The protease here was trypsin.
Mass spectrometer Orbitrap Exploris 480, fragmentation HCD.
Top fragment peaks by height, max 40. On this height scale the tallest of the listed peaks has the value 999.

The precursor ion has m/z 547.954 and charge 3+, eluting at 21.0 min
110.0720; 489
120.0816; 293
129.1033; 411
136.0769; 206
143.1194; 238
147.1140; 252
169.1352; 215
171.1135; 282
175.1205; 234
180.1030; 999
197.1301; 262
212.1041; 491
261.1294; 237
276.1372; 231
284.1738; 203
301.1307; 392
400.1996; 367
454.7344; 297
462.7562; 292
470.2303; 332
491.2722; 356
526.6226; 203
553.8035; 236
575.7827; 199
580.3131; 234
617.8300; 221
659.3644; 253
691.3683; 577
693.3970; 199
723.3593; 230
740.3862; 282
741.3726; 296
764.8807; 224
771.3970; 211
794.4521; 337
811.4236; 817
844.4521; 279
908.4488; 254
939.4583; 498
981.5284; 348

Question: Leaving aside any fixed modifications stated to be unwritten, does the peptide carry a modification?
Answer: Affirmative: oxidation on M2 and oxidation on M9.

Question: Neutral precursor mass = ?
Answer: It is 1640.840 Da, since (m/z − 1.00728) × 3 gives that value.

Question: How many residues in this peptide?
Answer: The peptide is 14 residues long.

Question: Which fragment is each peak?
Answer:
ion	m/z
y1	175.1205
y7	771.3970
y8++	454.7344
y10++	553.8035
y11++	617.8300
y12++	691.3683
y13++	764.8807
b2	261.1294
y12-CH4SO++	659.3644
b2-CH4SO	197.1301
precursor-CH4SO+++	526.6226
imm H	110.0720
imm F	120.0816

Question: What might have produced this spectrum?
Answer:
- LM[Oxidation]FQVVHAM[Oxidation]HLAGR (99%)